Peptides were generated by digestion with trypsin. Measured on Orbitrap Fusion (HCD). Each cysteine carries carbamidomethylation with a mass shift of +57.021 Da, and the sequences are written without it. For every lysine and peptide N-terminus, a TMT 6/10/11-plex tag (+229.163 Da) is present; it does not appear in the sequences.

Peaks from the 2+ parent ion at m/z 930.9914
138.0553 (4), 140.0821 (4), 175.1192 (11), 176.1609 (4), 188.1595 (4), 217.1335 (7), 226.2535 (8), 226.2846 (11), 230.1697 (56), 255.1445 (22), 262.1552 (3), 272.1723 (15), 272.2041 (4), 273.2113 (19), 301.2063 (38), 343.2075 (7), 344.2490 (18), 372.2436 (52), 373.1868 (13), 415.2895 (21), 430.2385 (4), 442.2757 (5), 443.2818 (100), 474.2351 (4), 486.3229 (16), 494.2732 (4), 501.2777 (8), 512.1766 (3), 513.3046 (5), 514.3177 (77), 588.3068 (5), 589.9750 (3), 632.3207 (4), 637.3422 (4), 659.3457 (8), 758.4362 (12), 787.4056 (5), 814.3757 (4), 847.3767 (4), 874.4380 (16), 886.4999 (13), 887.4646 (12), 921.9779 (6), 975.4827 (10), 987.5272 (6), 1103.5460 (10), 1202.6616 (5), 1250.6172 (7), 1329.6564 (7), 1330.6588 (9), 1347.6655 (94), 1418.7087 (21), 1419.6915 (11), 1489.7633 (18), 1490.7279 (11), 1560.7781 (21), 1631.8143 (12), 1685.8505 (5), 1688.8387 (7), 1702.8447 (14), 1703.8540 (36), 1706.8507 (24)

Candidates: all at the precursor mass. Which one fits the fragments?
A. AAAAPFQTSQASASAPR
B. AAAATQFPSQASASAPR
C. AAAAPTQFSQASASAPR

Candidate A. Count the b and y ions that match: 21 for A, 18 for B and 19 for C.

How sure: almost certain, 99%
Peak identities: [(175.1192, "y1+"), (230.1697, "whole tag"), (255.1445, "y2-NH3+"), (272.1723, "y2+"), (273.2113, "a1+"), (301.2063, "b1+"), (343.2075, "y3+"), (344.2490, "a2+"), (372.2436, "b2+"), (373.1868, "int(PFQ)"), (415.2895, "a3+"), (430.2385, "y4+"), (443.2818, "b3+"), (474.2351, "int(PFQT)"), (486.3229, "a4+"), (501.2777, "y5+"), (514.3177, "b4+"), (588.3068, "y6+"), (659.3457, "y7+"), (758.4362, "b6+"), (787.4056, "y8+"), (874.4380, "y9+"), (886.4999, "b7+"), (921.9779, "precursor-H2O++"), (975.4827, "y10+"), (1103.5460, "y11+"), (1250.6172, "y12+"), (1329.6564, "y13-H2O+"), (1330.6588, "y13-H2O+ iso1"), (1347.6655, "y13+"), (1418.7087, "y14+"), (1560.7781, "y16+")]